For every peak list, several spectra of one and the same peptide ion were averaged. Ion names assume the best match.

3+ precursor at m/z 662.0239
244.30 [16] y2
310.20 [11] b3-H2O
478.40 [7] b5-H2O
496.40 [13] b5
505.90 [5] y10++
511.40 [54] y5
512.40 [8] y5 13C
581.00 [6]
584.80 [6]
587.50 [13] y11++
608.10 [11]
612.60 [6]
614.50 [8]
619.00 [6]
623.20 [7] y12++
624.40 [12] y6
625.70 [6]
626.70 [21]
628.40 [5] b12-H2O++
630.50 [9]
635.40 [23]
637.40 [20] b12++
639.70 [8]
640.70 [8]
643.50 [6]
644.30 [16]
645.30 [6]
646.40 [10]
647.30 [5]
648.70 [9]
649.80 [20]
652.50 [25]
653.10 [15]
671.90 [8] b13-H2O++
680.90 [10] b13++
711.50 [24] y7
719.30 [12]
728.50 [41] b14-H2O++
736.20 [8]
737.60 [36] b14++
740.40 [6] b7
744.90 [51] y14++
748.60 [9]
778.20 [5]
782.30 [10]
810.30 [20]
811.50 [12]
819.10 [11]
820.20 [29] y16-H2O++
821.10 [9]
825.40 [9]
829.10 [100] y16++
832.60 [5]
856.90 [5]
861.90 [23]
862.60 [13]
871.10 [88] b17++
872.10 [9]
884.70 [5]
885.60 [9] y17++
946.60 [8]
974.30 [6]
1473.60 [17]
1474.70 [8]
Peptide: ITIPAPM[+15.9949]AYGNQSIPGIPK, high
Theoretical neutral mass: 1983.0499 Da; Cleavages seen: 10 of 18

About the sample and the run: The sample under study is from Schizosaccharomyces pombe. Method used for fragmentation: CID. The fragment scans are low resolution (about ±0.5 m/z).